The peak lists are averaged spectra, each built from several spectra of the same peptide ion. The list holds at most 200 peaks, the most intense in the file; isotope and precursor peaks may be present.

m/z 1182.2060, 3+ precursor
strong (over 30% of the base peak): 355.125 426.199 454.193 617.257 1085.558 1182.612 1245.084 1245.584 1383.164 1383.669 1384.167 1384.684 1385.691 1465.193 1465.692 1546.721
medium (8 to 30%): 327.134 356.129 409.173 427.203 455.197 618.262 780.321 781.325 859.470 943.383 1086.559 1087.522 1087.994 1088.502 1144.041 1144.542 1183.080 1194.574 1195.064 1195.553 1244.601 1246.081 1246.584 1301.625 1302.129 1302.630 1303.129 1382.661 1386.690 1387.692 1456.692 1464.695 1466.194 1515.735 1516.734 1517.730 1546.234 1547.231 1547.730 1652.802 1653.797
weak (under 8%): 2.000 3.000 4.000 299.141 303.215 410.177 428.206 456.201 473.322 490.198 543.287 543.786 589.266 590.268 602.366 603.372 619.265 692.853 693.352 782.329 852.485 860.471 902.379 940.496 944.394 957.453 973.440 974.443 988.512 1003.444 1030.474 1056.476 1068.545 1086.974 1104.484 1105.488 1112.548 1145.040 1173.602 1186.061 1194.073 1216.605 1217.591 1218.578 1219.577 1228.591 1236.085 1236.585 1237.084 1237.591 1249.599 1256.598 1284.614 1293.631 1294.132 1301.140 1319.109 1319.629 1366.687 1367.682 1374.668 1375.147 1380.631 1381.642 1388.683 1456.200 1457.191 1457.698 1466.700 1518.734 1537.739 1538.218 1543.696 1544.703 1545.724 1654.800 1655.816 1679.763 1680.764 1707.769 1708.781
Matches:
* Q[Gln->pyro-Glu]ENVYYYITTLNEN[Deamidated]YHMPAMPEGAEEGIRK | 0.80
* Q[Gln->pyro-Glu]ENVYYYITTLN[Deamidated]ENYHMPAMPEGAEEGIRK | 0.15
Protein: Pyruvate dehydrogenase E1 component (aceE, P0AFG8)
Location: 683-712
Fragment ions (best match):
y2 303.215
a3 327.134
b3 355.125
b3 isotope 356.129
a4 426.199
a4 isotope 427.203
a4 2nd isotope 428.206
b4 454.193
b4 isotope 455.197
b4 2nd isotope 456.201
y4 473.322
YYY internal 490.198
y10(2+) 543.287
y10(2+) isotope 543.786
a5 589.266
a5 isotope 590.268
y5 602.366
y5 isotope 603.372
b5 617.257
b5 isotope 618.262
b5 2nd isotope 619.265
y13(2+) 692.853
y13(2+) isotope 693.352
b6 780.321
b6 isotope 781.325
b6 2nd isotope 782.329
y8 859.470
y8 isotope 860.471
b7 943.383
b7 isotope 944.394
y17-NH3(2+) 957.453
y9 988.512
y18(2+) 1030.474
b8 1056.476
y10-NH3 1068.545
y10 1085.558
y10 isotope 1086.559
y20(2+) 1144.041
y20(2+) isotope 1144.542
y20(2+) 2nd isotope 1145.040
y21-NH3(2+) 1186.061
y21(2+) 1194.574
y21(2+) isotope 1195.064
y21(2+) 2nd isotope 1195.553
y11 1216.605
y22-H2O(2+) 1236.085
y22-NH3(2+) 1236.585
y22-NH3(2+) isotope 1237.084
y22-NH3(2+) 2nd isotope 1237.591
y22(2+) 1245.084
y22(2+) isotope 1245.584
y22(2+) 2nd isotope 1246.081
y22(2+) 3rd isotope 1246.584
y23(2+) 1301.625
y23(2+) isotope 1302.129
y23(2+) 2nd isotope 1302.630
y23(2+) 3rd isotope 1303.129
y13-H2O 1366.687
y13-NH3 1367.682
y24-NH3(2+) 1374.668
y24-NH3(2+) isotope 1375.147
y24(2+) 1383.164
y24(2+) isotope 1383.669
y24(2+) 2nd isotope 1384.167
y24(2+) 3rd isotope 1384.684
y25-NH3(2+) 1456.200
y25-NH3(2+) isotope 1456.692
y25-NH3(2+) 2nd isotope 1457.191
y25-NH3(2+) 3rd isotope 1457.698
y25(2+) 1464.695
y25(2+) isotope 1465.193
y25(2+) 2nd isotope 1465.692
y25(2+) 3rd isotope 1466.194
y14 1515.735
y14 isotope 1516.734
y14 2nd isotope 1517.730
y14 3rd isotope 1518.734
y26(2+) 1546.234
y26(2+) isotope 1546.721
y26(2+) 2nd isotope 1547.231
y26(2+) 3rd isotope 1547.730
y15 1652.802
y15 isotope 1653.797
y15 2nd isotope 1654.800
y15 3rd isotope 1655.816

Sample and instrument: The biological material was derived from Escherichia coli. Ion dissociation was performed by HCD.